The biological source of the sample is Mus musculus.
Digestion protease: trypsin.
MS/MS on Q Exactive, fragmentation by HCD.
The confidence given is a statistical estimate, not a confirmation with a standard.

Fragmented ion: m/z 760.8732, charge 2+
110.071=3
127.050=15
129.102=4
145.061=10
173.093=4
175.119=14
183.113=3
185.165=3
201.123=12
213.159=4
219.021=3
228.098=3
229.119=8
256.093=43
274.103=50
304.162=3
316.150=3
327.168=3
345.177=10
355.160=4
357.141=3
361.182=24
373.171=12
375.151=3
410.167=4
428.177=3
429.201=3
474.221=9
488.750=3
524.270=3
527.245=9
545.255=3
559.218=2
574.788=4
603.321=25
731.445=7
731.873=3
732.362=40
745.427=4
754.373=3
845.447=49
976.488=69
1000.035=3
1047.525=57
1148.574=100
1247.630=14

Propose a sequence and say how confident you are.
GSEVTAMLEK[GG]GER, 0.99

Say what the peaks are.
127.050 (b2-H2O), 145.061 (b2), 173.093 (TA internal), 175.119 (y1), 183.113 (VT-H2O internal), 201.123 (VT internal), 229.119 (EV internal), 256.093 (b3-H2O), 274.103 (b3), 304.162 (y2), 316.150 (SEV internal), 345.177 (a4), 355.160 (b4-H2O), 361.182 (y3), 373.171 (b4), 474.221 (b5), 488.750 (y7^2+), 524.270 (y8^2+), 527.245 (b6-H2O), 545.255 (b6), 574.788 (y9^2+), 603.321 (y4), 732.362 (y5), 845.447 (y6), 976.488 (y7), 1047.525 (y8), 1148.574 (y9), 1247.630 (y10)

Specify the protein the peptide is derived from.
Tyrosine-protein kinase SYK (Syk, P48025), residues 572 to 584.